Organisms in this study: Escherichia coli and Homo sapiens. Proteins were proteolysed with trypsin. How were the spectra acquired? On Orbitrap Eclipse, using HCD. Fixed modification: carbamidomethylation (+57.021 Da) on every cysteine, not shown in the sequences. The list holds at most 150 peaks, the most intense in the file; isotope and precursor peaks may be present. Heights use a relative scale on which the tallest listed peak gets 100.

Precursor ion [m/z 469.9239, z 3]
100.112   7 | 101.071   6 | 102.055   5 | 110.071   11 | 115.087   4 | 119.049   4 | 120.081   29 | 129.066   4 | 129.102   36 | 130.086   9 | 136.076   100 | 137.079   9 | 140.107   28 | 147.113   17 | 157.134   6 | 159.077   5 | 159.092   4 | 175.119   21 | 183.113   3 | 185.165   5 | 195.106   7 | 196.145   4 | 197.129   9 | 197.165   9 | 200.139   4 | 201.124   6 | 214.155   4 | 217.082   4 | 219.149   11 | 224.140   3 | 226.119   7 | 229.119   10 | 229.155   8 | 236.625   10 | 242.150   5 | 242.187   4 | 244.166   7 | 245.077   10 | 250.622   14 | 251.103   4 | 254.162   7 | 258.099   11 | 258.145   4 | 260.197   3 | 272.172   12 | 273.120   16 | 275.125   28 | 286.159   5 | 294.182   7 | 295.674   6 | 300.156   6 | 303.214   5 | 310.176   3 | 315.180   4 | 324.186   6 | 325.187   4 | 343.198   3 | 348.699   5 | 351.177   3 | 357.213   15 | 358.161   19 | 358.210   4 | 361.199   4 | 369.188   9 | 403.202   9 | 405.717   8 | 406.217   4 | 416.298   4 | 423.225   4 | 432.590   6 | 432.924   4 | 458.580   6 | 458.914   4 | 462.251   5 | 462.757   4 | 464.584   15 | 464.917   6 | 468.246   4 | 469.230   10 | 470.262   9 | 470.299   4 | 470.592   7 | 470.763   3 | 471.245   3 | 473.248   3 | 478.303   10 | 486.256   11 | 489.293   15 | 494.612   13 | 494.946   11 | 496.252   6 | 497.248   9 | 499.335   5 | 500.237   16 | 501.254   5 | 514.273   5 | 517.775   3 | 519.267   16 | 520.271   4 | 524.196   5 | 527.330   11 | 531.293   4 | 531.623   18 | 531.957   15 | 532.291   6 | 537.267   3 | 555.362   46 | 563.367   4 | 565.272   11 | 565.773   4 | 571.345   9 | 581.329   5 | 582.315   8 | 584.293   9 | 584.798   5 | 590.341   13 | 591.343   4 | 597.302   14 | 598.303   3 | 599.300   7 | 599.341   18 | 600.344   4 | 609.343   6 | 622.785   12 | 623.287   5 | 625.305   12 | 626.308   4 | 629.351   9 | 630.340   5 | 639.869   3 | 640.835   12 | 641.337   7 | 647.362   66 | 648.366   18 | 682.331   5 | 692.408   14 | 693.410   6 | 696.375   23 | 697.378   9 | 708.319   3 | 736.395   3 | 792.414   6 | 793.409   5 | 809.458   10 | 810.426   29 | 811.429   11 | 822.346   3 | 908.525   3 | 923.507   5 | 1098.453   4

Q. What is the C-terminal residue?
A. Lysine (K)

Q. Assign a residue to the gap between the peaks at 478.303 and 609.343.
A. That is a gap of 131.040, so it matches methionine (M) (residue mass 131.040).

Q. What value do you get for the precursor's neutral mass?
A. 1406.750 Da, the result of (m/z minus 1.00728) times 3.

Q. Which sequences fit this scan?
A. HHPQVLSMK(+56.03)FK, probability 90%

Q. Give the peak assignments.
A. 101.071 Imm-Q, 110.071 Imm-H, 120.081 Imm-F, 129.102 y1-18, 130.086 y1-17, 147.113 y1, 250.622 b4^2, 275.125 b2, 294.182 y2, 300.156 b5^2, 478.303 y3, 500.237 b4, 599.300 b5, 609.343 y4, 696.375 y5, 697.378 y5 iso1, 809.458 y6, 908.525 y7

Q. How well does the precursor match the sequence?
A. The calculated m/z equals 469.9237; accordingly, the error equals +0.4 ppm.

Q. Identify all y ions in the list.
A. y1, y2, y3, y4, y5, y6 and y7.

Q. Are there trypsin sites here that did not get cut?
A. No, none.